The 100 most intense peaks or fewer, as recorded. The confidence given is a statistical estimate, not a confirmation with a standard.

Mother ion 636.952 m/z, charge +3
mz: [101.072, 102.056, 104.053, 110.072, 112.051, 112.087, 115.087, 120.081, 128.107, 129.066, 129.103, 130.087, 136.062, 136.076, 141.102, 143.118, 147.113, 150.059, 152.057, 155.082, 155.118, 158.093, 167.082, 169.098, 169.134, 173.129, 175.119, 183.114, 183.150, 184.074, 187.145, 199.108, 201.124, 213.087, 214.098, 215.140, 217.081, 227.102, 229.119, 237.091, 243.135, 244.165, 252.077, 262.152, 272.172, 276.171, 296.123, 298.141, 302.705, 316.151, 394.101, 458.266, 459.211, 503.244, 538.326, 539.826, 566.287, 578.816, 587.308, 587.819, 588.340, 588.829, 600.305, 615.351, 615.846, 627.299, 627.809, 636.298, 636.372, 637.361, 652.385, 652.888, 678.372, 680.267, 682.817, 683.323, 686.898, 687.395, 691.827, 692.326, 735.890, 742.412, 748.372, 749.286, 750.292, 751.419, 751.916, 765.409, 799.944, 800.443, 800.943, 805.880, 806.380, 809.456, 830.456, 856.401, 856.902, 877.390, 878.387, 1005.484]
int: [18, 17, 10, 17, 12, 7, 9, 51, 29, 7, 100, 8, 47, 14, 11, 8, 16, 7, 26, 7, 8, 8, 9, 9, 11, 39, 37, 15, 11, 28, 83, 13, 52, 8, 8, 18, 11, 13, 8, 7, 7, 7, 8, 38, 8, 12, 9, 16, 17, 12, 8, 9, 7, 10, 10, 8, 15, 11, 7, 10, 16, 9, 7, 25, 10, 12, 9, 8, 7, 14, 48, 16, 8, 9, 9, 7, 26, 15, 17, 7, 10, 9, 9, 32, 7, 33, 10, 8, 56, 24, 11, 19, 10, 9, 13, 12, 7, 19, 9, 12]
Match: VTDIETFKKS(+79.97)C(+57.02)EESR
P(correct): 99%
PTMs: phosphorylation on S10 and carbamidomethylation on C11
Theoretical neutral mass: 1907.8336 Da
Measured neutral mass: 1907.834 Da
Stretches of unproven order: V1-T2, I4-S10, C11-E13
Matched peaks:
201.12: b(2)
120.08: F immonium
173.13: a(2)
262.15: y(2)
175.12: y(1)
749.29: y(6)-H3PO4
877.39: y(7)-H3PO4
805.88: y(13)-H3PO4(2+)
102.06: E immonium
691.83: y(11)-H3PO4(2+)
298.14: b(3)-H2O
183.11: b(2)-H2O
316.15: b(3)
627.30: y(10)-H3PO4(2+)
1005.48: y(8)-H3PO4
856.40: y(14)-H3PO4(2+)
503.24: y(8)-H3PO4(2+)
806.38: y(13)-H3PO4(2+) 13C
748.37: y(12)-H3PO4(2+)
627.81: y(10)-H3PO4(2+) 13C
680.27: y(5)
878.39: y(7)-H3PO4 13C
158.09: y(1)-NH3
692.33: y(11)-H3PO4(2+) 13C
750.29: y(6)-H3PO4 13C
459.21: int(TDIE)
112.09: R-NH3 immonium
856.90: y(14)-H3PO4(2+) 13C

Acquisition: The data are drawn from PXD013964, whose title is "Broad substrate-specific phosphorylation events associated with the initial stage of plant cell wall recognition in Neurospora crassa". Source organism: Neurospora crassa. Recorded for this sample: strain: FGSC 2489; genotype: wild type; medium: Vogel's salts, pre-grown on 2% sucrose; treatment: D-xylose; dose: 2 mM; time: 2 minute; extract: IMAC phosphopeptide enrichment. Spectrometer: Q Exactive.